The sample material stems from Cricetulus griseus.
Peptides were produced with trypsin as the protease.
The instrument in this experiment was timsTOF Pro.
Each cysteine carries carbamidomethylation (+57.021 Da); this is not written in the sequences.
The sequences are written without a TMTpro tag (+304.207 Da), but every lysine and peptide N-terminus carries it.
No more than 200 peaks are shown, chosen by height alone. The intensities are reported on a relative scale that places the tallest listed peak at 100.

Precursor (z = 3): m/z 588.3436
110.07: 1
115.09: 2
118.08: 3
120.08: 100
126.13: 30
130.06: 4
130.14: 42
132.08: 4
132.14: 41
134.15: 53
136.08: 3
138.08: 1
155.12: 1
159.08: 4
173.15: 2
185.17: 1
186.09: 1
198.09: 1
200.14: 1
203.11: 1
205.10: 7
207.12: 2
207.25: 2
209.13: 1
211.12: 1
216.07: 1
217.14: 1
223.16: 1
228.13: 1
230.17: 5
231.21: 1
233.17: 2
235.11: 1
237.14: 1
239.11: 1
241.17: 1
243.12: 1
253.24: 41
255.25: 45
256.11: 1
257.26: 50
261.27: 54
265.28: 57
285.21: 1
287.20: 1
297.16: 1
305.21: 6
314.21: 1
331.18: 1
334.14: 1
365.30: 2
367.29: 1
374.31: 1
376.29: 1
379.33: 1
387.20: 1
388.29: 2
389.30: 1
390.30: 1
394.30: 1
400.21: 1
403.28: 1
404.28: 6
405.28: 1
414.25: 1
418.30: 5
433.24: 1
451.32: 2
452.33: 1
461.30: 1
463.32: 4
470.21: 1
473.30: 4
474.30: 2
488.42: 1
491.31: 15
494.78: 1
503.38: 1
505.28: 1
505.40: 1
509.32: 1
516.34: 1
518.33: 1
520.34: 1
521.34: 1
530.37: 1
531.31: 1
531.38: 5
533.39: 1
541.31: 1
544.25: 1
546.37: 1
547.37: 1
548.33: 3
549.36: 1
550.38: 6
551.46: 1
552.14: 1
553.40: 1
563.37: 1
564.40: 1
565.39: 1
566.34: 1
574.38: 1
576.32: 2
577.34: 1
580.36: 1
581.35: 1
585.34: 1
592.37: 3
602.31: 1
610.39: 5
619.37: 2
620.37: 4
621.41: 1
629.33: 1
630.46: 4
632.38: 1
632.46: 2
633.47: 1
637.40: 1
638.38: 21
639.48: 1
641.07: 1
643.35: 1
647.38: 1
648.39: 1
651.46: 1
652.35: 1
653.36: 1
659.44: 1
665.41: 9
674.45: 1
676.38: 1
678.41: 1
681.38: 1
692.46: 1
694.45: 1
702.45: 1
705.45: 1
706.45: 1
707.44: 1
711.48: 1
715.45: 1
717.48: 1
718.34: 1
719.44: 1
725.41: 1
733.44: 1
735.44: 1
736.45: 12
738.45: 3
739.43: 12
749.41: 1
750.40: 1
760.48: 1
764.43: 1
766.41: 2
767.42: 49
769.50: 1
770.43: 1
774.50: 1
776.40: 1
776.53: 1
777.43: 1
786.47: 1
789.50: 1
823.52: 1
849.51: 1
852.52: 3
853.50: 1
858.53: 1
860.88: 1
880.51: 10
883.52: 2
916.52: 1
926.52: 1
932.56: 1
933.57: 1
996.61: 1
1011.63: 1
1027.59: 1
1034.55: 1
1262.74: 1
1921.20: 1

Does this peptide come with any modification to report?
No, nothing to report.

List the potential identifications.
VSFELFADKV
Conf.: very strong, 99%

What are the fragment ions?
120.08 [imm F] | 126.13 [tag reporter] | 130.14 [tag reporter] | 132.14 [tag reporter] | 134.15 [tag reporter] | 235.11 [internal SF] | 305.21 [cleaved tag] | 404.28 [b1] | 405.28 [b1 13C] | 463.32 [a2] | 473.30 [b2-H2O] | 474.30 [b2-H2O 13C] | 491.31 [b2] | 520.34 [internal DK-CO] | 521.34 [internal DK-CO 13C] | 548.33 [internal DK] | 550.38 [y2] | 610.39 [a3] | 619.37 [internal ADK] | 620.37 [b3-H2O] | 638.38 [b3] | 665.41 [y3] | 736.45 [y4] | 739.43 [a4] | 749.41 [b4-H2O] | 767.42 [b4] | 852.52 [a5] | 880.51 [b5] | 883.52 [y5] | 996.61 [y6]

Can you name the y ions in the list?
y2, y3, y4, y5 and y6.

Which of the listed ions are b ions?
b1, b2, b3, b4 and b5.

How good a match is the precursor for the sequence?
The theoretical value, m/z 588.3460, yields a relative error of -4.1 ppm.

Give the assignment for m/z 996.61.
m/z 996.61: y6, the last 6 residues (LFADKV), charge 1+.